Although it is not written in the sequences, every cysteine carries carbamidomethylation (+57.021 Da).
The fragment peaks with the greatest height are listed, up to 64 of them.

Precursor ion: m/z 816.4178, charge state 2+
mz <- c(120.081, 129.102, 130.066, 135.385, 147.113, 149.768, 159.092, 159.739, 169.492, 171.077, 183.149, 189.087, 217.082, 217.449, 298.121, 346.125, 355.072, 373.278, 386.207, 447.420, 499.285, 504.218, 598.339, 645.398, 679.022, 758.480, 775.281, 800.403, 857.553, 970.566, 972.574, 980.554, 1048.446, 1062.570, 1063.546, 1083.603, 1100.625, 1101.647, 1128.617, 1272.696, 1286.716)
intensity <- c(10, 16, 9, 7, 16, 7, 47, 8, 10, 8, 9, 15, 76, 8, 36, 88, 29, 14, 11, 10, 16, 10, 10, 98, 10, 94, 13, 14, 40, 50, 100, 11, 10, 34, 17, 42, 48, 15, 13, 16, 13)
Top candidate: TDEWQDVLGSGALLK
Match confidence: near certain, 99%
Mods: none | Calculated mass: 1630.8203 Da | Precursor mass error: +0.5 ppm | Backbone bonds with an ion: 9 of 14 | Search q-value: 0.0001 | Observed mass: 1630.821 Da | Order not shown by the fragments: T1-D2, G9-A12
Labelled peaks: 129.10 y1-H2O | 147.11 y1 | 159.09 imm. W | 189.09 a2 | 217.08 b2 | 346.13 b3 | 373.28 y3 | 645.40 y7 | 758.48 y8 | 775.28 b6 | 857.55 y9 | 972.57 y10 | 1083.60 y11-NH3 | 1100.63 y11 | 1286.72 y12

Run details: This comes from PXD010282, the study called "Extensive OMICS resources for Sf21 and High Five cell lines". Species listed for the study: Spodoptera frugiperda and Trichoplusia ni. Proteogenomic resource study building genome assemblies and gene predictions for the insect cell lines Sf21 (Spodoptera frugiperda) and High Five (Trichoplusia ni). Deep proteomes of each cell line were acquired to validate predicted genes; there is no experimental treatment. Experimental condition: strain: High Five; material: cells; extract: tryptic peptides, high pH reversed-phase prefractionated; method: MaxQuant Andromeda peak list, HCD FTMS. Digested with trypsin. Fragment m/z values are singly charged equivalents where a charge could be assigned, and as recorded otherwise.